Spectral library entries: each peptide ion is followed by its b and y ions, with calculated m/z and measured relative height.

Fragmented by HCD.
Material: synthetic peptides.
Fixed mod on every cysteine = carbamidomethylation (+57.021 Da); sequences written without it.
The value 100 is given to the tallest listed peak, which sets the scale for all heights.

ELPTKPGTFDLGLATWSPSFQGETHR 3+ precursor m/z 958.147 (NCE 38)
"175.119","64" y1
"207.116","8" y3²⁺
"243.134","15" b2
"312.178","15" y2
"340.187","5" b3
"413.226","28" y3
"529.754","8" y9²⁺
"542.268","6" y4
"599.290","43" y5
"727.348","27" y6
"874.417","24" y7
"956.496","7" b18²⁺
"961.449","32" y8
"1058.501","100" y9
"1086.547","8" b10
"1145.533","58" y10
"1199.631","4" b11
"1256.652","9" b12
"1331.613","19" y11
"1432.660","16" y12
"1503.698","6" y13

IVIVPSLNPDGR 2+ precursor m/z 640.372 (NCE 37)
"175.119","3" y1
"213.160","100" b2
"232.140","35" y2
"326.244","28" b3
"425.312","1" b4
"428.220","9" y8²⁺
"444.220","10" y4
"558.263","6" y5
"671.347","5" y6
"758.379","8" y7
"855.432","77" y8
"954.500","10" y9
"1067.584","11" y10

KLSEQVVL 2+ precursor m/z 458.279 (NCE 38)
"132.102","100" y1
"231.170","28" y2
"242.186","16" b2
"293.663","6" b5²⁺
"329.218","10" b3
"458.261","22" b4
"586.320","71" b5
"685.388","66" b6
"784.456","4" b7

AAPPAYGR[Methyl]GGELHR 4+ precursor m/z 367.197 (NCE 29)
"143.081","14" b2
"156.593","4" y2²⁺
"175.119","21" y1
"213.135","4" y3²⁺
"312.178","7" y2
"353.521","1" y9³⁺
"377.200","1" y10³⁺
"409.551","50" y11³⁺
"425.262","5" y3
"441.902","10" y12³⁺
"448.246","15" y8²⁺
"521.259","3" b11²⁺
"529.778","64" y9²⁺
"565.297","100" y10²⁺
"613.823","84" y11²⁺
"668.347","5" y6

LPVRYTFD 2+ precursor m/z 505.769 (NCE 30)
"134.045","16" y1
"211.144","7" b2
"281.113","17" y2
"365.716","5" b6²⁺
"439.250","1" b7²⁺
"449.227","100" y7²⁺
"466.314","3" b4
"629.377","2" b5
"701.325","12" y5
"730.425","16" b6
"800.394","28" y6
"877.493","5" b7
"897.446","49" y7

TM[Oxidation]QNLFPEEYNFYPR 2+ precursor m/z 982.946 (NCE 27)
"249.090","6" b2
"272.172","7" y2
"377.149","3" b3
"435.235","5" y3
"491.192","9" b4
"604.276","14" b5
"696.346","3" y5
"751.344","5" b6
"859.410","6" y6
"988.452","5" y7
"1214.548","100" y9
"1361.616","37" y10
"1474.700","9" y11
"1588.743","7" y12
"1716.802","4" y13

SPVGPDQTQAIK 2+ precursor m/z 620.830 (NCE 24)
"147.113","15" y1
"185.092","24" b2
"260.197","5" y2
"284.160","41" b3
"331.234","5" y3
"341.182","29" b4
"450.743","12" y8²⁺
"459.293","3" y4
"479.254","13" y9²⁺
"528.788","29" y10²⁺
"553.262","4" b6
"560.340","5" y5
"577.314","35" y11²⁺
"681.320","2" b7
"688.399","6" y6
"782.368","1" b8
"803.426","3" y7
"900.479","43" y8
"910.427","3" b9
"957.500","100" y9
"981.464","8" b10
"1056.568","23" y10
"1094.548","8" b11

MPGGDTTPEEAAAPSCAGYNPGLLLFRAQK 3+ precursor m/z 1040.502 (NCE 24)
"147.113","2" y1
"229.101","4" b2
"343.143","4" b4
"458.170","16" b5
"502.310","5" y4
"559.218","8" b6
"571.856","26" y10²⁺
"628.877","11" y11²⁺
"649.378","8" y5
"660.266","34" b7
"738.920","7" y13²⁺
"762.462","9" y6
"774.438","4" y14²⁺
"854.454","4" y15²⁺
"886.361","5" b9
"946.496","54" y17²⁺
"982.015","20" y18²⁺
"1015.404","8" b10
"1017.533","11" y19²⁺
"1045.652","4" y9
"1053.052","14" y20²⁺
"1086.441","8" b11
"1117.573","5" y21²⁺
"1142.704","31" y10
"1157.478","14" b12
"1182.094","2" y22²⁺
"1228.515","44" b13
"1230.621","100" y23²⁺
"1256.747","9" y11
"1281.145","12" y24²⁺
"1331.668","14" y25²⁺
"1389.182","5" y26²⁺
"1412.600","2" b15
"1417.693","5" y27²⁺
"1423.168","2" b28²⁺
"1446.203","14" y28²⁺
"1476.832","5" y13
"1487.197","2" b29²⁺
"1494.730","6" y29²⁺
"1547.869","2" y14
"1643.668","2" b17
"1891.985","6" y17
"1977.795","5" b20

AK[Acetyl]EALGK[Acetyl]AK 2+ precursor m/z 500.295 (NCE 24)
"147.113","3" y1
"218.150","5" y2
"242.150","63" b2
"371.193","21" b3
"388.255","2" y3
"442.230","9" b4
"445.277","25" y4
"464.777","21" y8²⁺
"555.314","6" b5
"558.361","16" y5
"612.335","2" b6
"629.398","37" y6
"758.441","100" y7
"782.441","2" b7
"853.478","2" b8

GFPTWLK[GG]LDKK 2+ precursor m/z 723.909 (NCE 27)
"147.113","4" y1
"205.097","2" b2
"275.208","9" y2
"390.235","2" y3
"503.319","2" y4
"522.814","3" y7²⁺
"573.338","2" y8²⁺
"589.277","2" b5
"621.864","100" y9²⁺
"695.398","4" y10²⁺
"702.361","2" b6
"745.457","6" y5
"858.541","7" y6
"1044.620","8" y7
"1057.583","2" b8
"1145.668","6" y8
"1172.610","4" b9
"1242.720","9" y9
"1300.705","1" b10

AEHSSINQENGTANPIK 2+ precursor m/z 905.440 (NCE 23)
"147.113","4" y1
"338.146","31" b3
"357.250","33" y3
"425.178","25" b4
"471.293","16" y4
"512.210","16" b5
"542.330","3" y5
"625.294","24" b6
"700.399","4" y7
"739.337","15" b7
"775.845","4" b15²⁺
"805.400","100" y15²⁺
"814.442","14" y8
"832.387","23" b16²⁺
"867.396","18" b8
"943.484","14" y9
"996.438","6" b9
"1071.543","13" y10
"1110.481","3" b10
"1185.586","42" y11
"1298.670","6" y12
"1339.587","5" b13
"1385.702","17" y13
"1453.630","18" b14
"1472.734","17" y14

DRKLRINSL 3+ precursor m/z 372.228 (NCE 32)
"132.102","45" y1
"219.134","13" y2
"257.161","1" b4²⁺
"272.135","7" b2
"335.211","44" b5²⁺
"391.753","24" b6²⁺
"448.775","100" b7²⁺
"492.291","27" b8²⁺
"513.314","4" b4
"602.362","3" y5

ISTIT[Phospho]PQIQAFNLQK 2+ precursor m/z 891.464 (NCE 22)
"147.113","13" y1
"275.171","13" y2
"302.171","13" b3
"388.255","9" y3
"415.255","9" b4
"502.298","18" y4
"649.367","11" y5
"684.340","14" y11²⁺
"720.404","19" y6
"740.882","12" y12²⁺
"791.405","40" y13²⁺
"834.921","11" y14²⁺
"848.462","38" y7
"1062.523","9" b9
"1186.658","100" y10
"1280.629","8" b11
"1367.672","30" y11